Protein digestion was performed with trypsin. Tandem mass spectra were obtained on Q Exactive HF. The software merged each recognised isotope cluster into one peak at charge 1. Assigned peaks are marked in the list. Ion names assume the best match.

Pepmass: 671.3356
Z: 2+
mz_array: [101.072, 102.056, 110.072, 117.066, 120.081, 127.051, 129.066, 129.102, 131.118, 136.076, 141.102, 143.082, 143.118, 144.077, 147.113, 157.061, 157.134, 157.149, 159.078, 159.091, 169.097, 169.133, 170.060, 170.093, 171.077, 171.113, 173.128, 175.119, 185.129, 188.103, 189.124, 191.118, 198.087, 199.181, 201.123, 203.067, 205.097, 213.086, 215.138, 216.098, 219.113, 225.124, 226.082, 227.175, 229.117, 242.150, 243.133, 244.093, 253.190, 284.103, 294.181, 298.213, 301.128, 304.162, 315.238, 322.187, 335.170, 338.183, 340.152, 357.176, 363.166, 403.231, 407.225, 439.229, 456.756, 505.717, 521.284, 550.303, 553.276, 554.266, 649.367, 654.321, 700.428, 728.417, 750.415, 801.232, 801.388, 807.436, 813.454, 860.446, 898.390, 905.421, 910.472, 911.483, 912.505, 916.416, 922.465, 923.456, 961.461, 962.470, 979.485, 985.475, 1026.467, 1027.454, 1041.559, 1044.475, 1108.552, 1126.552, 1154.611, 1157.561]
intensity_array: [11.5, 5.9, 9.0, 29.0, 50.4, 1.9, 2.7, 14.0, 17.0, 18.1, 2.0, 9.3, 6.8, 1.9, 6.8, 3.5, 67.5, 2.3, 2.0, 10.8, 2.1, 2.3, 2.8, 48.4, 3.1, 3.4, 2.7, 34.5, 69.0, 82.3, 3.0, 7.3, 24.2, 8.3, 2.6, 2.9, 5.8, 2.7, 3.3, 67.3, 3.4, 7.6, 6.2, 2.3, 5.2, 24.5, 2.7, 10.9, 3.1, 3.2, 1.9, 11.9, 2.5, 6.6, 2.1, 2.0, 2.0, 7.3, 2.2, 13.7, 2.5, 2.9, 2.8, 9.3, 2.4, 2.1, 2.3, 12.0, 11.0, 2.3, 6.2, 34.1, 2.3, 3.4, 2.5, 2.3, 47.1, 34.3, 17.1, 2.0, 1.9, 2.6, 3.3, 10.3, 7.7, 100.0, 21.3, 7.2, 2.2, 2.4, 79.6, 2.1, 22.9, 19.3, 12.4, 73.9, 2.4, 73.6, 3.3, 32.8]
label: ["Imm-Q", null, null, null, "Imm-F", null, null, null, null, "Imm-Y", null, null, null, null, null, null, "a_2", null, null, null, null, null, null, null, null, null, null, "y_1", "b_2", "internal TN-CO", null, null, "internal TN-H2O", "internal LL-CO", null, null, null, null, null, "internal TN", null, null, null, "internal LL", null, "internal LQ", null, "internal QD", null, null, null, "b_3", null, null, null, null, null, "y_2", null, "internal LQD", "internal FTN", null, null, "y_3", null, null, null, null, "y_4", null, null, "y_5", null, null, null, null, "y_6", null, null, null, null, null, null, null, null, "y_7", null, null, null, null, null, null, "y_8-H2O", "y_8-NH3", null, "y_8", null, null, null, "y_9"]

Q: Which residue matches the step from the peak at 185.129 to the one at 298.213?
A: Measured gap 113.084 versus residue mass 113.084: a match to leucine or isoleucine (L/I).

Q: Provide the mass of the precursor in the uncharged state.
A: It comes to 1340.657 Da, via (m/z − 1.00728) × 2.

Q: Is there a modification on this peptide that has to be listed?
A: No, there is none to report.

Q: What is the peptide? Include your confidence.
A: ALLQDFTNTYR
Estimated probability: 90%